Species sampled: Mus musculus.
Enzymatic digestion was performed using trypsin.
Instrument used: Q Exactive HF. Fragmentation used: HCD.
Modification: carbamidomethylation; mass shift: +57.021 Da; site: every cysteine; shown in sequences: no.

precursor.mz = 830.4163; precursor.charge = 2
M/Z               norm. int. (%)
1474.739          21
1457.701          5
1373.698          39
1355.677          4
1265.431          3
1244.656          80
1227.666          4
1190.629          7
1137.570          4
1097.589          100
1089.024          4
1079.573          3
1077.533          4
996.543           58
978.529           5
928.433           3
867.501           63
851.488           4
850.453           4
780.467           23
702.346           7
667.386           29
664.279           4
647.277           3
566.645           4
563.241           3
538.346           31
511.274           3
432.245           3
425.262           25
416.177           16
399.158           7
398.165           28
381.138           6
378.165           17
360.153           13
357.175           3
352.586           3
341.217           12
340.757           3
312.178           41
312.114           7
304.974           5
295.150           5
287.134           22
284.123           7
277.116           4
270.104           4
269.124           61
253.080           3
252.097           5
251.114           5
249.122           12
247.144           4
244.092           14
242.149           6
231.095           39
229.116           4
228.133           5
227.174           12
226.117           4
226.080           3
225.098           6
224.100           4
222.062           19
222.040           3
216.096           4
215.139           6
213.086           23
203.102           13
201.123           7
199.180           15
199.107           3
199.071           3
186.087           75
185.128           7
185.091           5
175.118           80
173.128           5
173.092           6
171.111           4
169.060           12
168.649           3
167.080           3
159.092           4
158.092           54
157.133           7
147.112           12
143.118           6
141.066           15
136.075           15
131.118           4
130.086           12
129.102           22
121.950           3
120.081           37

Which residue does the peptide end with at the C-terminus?
Arginine, symbol R.

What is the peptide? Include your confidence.
NATEFTESLELLHR - confident

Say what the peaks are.
m/z 175.12: y1+ +R
m/z 312.18: y2+ +H
m/z 425.26: y3+ +L
m/z 538.35: y4+ +L
m/z 667.39: y5+ +E
m/z 780.47: y6+ +L
m/z 867.50: y7+ +S
m/z 996.54: y8+ +E
m/z 1097.59: y9+ +T
m/z 1244.66: y10+ +F
m/z 1373.70: y11+ +E
m/z 1474.74: y12+ +T
m/z 186.09: b2+ +NA
m/z 287.13: b3+ +T
m/z 416.18: b4+ +E
m/z 563.24: b5+ +F
m/z 295.15: y2-NH3+
m/z 978.53: y8-H2O+
m/z 1079.57: y9-H2O+
m/z 1355.68: y11-H2O+
m/z 169.06: b2-NH3+
m/z 269.12: b3-H2O+
m/z 270.10: b3-NH3+
m/z 398.17: b4-H2O+
m/z 158.09: a2+
m/z 173.09: int. AT
m/z 173.13: int. SL-CO
m/z 199.18: int. LL-CO
m/z 201.12: int. SL
m/z 203.10: int. TE-CO
m/z 213.09: int. TE-H2O
m/z 227.17: int. LL
m/z 231.10: int. TE
m/z 249.12: int. FT
m/z 277.12: int. EF
m/z 360.15: int. TEF-H2O
m/z 378.17: int. TEF
m/z 120.08: imm(F)